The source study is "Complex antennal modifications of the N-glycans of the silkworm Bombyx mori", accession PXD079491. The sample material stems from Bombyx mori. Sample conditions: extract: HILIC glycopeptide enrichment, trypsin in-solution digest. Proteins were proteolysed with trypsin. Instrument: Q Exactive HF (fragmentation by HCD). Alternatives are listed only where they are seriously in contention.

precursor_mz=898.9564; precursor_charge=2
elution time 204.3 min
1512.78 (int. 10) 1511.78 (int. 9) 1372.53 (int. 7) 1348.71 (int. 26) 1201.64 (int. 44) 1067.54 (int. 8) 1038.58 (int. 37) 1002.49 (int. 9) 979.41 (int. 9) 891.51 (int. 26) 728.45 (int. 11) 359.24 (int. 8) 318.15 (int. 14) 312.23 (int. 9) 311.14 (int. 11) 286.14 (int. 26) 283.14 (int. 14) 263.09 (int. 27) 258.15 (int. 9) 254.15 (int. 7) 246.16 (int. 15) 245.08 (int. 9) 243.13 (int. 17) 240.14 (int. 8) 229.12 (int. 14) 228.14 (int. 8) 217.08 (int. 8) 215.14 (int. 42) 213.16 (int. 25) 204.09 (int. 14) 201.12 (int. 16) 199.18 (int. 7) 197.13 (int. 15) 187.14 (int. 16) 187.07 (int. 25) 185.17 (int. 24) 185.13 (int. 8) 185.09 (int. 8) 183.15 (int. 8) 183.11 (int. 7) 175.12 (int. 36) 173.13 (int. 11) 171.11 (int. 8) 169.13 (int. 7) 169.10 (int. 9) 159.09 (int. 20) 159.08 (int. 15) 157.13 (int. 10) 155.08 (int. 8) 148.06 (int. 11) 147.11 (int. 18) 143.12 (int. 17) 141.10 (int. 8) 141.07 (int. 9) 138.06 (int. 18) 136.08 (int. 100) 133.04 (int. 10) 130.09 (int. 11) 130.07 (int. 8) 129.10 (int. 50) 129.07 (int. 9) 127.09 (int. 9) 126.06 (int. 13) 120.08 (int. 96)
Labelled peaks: {"Imm-Y": 136.08, "Imm-F": 120.08, "y9": 1201.64, "y8": 1038.58, "y1": 175.12, "y7": 891.51, "b3": 286.14, "y10": 1348.71, "b2": 187.07, "internal EV-CO": 201.12, "y2": 246.16, "a2": 159.08, "internal EV": 229.12, "internal YF-CO": 283.14, "internal YF": 311.14, "y6": 728.45, "internal LA-CO": 157.13, "y11 isotope": 1512.78, "y11": 1511.78, "a3": 258.15, "internal LA": 185.13, "y3": 359.24}
Proposed peptide: GEVYFYFYQQLLAR
Certainty: confident, 99%
Error: +2.7 ppm | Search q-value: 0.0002